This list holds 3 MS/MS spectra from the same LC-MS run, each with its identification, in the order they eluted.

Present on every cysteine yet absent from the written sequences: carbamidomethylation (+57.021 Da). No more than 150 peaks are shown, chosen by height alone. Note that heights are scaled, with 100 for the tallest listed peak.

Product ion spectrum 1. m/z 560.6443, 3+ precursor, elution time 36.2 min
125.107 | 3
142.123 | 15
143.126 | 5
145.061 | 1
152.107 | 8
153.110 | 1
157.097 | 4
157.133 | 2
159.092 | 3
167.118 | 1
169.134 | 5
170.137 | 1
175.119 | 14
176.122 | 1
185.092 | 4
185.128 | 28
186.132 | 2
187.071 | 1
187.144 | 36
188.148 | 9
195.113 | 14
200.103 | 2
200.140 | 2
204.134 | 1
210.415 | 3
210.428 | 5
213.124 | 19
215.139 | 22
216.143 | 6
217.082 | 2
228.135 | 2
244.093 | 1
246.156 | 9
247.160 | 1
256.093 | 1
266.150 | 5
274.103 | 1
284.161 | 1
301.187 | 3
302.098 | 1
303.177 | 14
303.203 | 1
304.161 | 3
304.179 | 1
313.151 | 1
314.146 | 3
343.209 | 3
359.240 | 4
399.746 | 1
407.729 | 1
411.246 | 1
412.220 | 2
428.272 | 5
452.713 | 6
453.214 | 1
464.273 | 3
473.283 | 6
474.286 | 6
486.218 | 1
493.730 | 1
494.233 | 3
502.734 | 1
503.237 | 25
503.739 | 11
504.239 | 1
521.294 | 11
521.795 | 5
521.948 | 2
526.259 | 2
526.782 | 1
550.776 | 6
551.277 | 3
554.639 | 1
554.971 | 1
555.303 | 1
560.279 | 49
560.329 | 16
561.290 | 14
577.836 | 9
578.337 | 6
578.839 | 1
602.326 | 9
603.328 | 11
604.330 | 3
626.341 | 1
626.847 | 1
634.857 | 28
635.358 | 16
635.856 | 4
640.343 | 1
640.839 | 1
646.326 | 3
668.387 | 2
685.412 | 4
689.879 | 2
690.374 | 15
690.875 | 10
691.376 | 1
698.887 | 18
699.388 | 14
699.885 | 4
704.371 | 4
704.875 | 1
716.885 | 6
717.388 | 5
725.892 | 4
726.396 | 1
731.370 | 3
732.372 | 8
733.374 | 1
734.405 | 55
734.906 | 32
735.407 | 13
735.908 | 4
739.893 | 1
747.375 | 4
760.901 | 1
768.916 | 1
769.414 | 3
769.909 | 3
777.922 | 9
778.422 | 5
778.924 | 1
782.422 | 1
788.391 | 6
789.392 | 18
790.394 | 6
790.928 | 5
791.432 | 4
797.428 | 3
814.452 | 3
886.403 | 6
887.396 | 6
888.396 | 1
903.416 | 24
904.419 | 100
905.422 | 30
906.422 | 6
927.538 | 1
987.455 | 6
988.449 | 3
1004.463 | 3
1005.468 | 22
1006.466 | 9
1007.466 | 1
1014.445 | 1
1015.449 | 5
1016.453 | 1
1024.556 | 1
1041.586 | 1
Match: [Delta:H(2)C(2)]-VSAQNINIEASVPRR, 85%
Peak labels:
175.119: y1
176.122: y1 isotope
185.128: a2
186.132: a2 isotope
195.113: b2-H2O
213.124: b2
266.150: b3-H2O
284.161: b3
314.146: internal-AQN
343.209: y6++
407.729: y7++
411.246: y3-NH3
412.220: b4
428.272: y3
464.273: y8++
521.294: y9++
521.795: y9++ isotope
526.259: b5
554.639: precursor-H2O+++
554.971: precursor-NH3+++
555.303: precursor-NH3+++ isotope
577.836: y10++
578.337: y10++ isotope
578.839: y10++ 2nd isotope
626.341: y11-NH3++
626.847: y11-NH3++ isotope
634.857: y11++
635.358: y11++ isotope
635.856: y11++ 2nd isotope
668.387: y6-NH3
685.412: y6
689.879: y12-H2O++
690.374: y12-NH3++
690.875: y12-NH3++ isotope
691.376: y12-NH3++ 2nd isotope
698.887: y12++
699.388: y12++ isotope
699.885: y12++ 2nd isotope
725.892: y13-NH3++
726.396: y13-NH3++ isotope
734.405: y13++
734.906: y13++ isotope
735.407: y13++ 2nd isotope
735.908: y13++ 3rd isotope
768.916: y14-H2O++
769.414: y14-NH3++
769.909: y14-NH3++ isotope
777.922: y14++
778.422: y14++ isotope
778.924: y14++ 2nd isotope
797.428: y7-NH3
814.452: y7
927.538: y8
1024.556: y9-NH3
1041.586: y9

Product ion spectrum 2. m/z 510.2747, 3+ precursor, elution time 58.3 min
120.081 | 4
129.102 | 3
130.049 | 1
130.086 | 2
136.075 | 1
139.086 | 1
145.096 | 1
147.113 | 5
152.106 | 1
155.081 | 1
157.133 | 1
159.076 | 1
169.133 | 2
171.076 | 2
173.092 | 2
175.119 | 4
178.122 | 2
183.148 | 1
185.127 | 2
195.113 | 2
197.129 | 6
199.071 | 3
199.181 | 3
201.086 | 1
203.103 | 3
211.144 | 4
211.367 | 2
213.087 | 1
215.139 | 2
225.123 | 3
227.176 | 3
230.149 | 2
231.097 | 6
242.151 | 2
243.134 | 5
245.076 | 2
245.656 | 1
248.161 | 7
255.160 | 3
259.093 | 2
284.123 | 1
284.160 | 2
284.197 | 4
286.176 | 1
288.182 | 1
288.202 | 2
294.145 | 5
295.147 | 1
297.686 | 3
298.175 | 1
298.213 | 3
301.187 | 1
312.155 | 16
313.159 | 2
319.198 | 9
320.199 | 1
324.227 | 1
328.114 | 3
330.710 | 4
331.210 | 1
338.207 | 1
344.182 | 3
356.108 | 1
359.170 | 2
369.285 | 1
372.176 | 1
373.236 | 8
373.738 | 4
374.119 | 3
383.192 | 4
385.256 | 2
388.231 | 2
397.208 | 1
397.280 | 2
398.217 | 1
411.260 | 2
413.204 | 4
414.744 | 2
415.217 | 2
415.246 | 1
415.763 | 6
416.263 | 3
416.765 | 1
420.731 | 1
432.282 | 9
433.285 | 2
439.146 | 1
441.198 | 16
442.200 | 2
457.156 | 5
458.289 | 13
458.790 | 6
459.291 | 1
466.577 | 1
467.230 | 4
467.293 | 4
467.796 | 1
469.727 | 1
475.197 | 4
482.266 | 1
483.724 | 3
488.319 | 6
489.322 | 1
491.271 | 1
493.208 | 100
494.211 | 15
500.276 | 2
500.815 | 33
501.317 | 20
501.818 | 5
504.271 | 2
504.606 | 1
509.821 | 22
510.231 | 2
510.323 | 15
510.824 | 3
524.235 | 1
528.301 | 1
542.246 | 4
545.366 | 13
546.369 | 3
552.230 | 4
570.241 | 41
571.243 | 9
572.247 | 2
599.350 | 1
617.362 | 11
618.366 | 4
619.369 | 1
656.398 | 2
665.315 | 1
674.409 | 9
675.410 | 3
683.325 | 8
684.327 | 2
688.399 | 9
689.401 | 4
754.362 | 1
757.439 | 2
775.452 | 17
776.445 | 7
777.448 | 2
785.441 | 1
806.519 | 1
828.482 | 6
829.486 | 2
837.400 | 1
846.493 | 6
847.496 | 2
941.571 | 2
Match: [Delta:H(2)C(2)]-LGDEELATEILATK, 90%
Peak labels:
129.102: y1-H2O
130.086: y1-NH3
147.113: y1
169.133: a2
197.129: b2
230.149: y2-H2O
248.161: y2
284.160: a3
286.176: internal-LAT
294.145: b3-H2O
295.147: b3-H2O isotope
298.213: internal-ILA
301.187: y3-H2O
312.155: b3
313.159: b3 isotope
319.198: y3
320.199: y3 isotope
344.182: internal-TEI
356.108: internal-DEE-H2O
372.176: internal-EEL
374.119: internal-DEE
388.231: y7++
413.204: a4
414.744: y8-H2O++
415.217: internal-ELAT
415.246: y8-H2O++ isotope
432.282: y4
433.285: y4 isotope
441.198: b4
442.200: b4 isotope
504.271: precursor-H2O+++
504.606: precursor-H2O+++ isotope
542.246: a5
545.366: y5
546.369: y5 isotope
552.230: b5-H2O
570.241: b5
571.243: b5 isotope
572.247: b5 2nd isotope
656.398: y6-H2O
665.315: b6-H2O
674.409: y6
675.410: y6 isotope
683.325: b6
684.327: b6 isotope
754.362: b7
757.439: y7-H2O
775.452: y7
828.482: y8-H2O
829.486: y8-H2O isotope
837.400: b8-H2O
846.493: y8
847.496: y8 isotope
941.571: y9-H2O

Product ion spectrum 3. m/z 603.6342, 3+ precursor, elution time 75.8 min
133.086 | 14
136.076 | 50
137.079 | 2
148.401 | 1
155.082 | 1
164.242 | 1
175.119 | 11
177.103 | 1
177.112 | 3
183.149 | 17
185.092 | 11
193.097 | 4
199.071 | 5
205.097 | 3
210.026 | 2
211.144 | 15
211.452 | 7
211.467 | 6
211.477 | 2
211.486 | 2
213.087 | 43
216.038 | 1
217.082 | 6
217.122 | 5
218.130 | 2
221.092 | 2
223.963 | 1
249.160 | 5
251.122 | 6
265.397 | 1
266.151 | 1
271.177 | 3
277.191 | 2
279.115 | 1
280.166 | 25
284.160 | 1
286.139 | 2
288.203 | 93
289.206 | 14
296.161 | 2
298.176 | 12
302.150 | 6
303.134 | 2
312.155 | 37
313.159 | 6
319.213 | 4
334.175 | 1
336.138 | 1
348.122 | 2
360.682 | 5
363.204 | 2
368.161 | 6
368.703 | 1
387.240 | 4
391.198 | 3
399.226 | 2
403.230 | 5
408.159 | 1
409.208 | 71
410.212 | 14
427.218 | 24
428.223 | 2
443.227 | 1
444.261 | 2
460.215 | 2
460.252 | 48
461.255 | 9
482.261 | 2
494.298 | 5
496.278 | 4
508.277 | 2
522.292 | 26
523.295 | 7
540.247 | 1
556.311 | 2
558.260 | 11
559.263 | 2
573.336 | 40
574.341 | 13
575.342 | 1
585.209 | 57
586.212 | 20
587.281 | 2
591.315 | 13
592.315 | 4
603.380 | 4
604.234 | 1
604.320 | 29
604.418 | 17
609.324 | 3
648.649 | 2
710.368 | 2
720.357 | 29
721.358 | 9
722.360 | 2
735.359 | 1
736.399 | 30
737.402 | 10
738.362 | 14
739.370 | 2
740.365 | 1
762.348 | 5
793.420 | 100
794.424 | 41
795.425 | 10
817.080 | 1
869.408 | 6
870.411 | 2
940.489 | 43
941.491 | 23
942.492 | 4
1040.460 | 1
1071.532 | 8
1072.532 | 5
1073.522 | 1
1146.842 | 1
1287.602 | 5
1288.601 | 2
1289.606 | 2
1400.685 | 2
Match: [Delta:H(2)C(2)]-ADVPLSEMFGYIGDLR, 90%
Peak labels:
136.076: imm(Y)
137.079: imm(Y) isotope
175.119: y1
177.103: internal-FG-CO
183.149: internal-PL-CO
185.092: a2
193.097: internal-GY-CO
199.071: internal-SE-H2O
205.097: internal-FG
211.144: internal-PL
213.087: b2
217.082: internal-SE
221.092: internal-GY
251.122: internal-MF-CO
271.177: y2-NH3
279.115: internal-MF
280.166: internal-PLS-H2O
284.160: a3
286.139: internal-IGD
288.203: y2
289.206: y2 isotope
298.176: internal-PLS
312.155: b3
313.159: b3 isotope
334.175: internal-GYI
336.138: internal-MFG
348.122: internal-SEM
368.161: internal-FGY
368.703: y6++
391.198: b4-H2O
399.226: internal-IGDL
403.230: y3
408.159: internal-EMF
409.208: b4
410.212: b4 isotope
427.218: internal-PLSE
428.223: internal-PLSE isotope
443.227: y4-NH3
460.252: y4
461.255: y4 isotope
494.298: a5
522.292: b5
523.295: b5 isotope
556.311: y5-NH3
558.260: internal-PLSEM
559.263: internal-PLSEM isotope
573.336: y5
574.341: y5 isotope
575.342: y5 2nd isotope
591.315: b6-H2O
592.315: b6-H2O isotope
609.324: b6
710.368: a7
720.357: b7-H2O
721.358: b7-H2O isotope
722.360: b7-H2O 2nd isotope
736.399: y6
737.402: y6 isotope
738.362: b7
739.370: b7 isotope
793.420: y7
794.424: y7 isotope
795.425: y7 2nd isotope
869.408: b8
870.411: b8 isotope
940.489: y8
941.491: y8 isotope
942.492: y8 2nd isotope
1071.532: y9
1072.532: y9 isotope
1287.602: y11
1288.601: y11 isotope
1289.606: y11 2nd isotope
1400.685: y12

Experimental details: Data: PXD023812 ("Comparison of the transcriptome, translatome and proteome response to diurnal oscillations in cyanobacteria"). Origin (species): Synechocystis sp. PCC 6803 substr. GT-I. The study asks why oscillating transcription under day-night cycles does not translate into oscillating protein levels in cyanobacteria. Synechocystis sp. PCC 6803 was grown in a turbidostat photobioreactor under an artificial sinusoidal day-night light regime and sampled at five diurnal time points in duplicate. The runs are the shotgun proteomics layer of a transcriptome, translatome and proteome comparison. Conditions of this sample: strain: PCC 6803 substrain GT-I; material: cells; medium: BG-11; setting: turbidostat photobioreactor, artificial day-night light regime, 7% CO2. The digest was prepared with trypsin. Instrument = Q Exactive HF; fragmentation = HCD.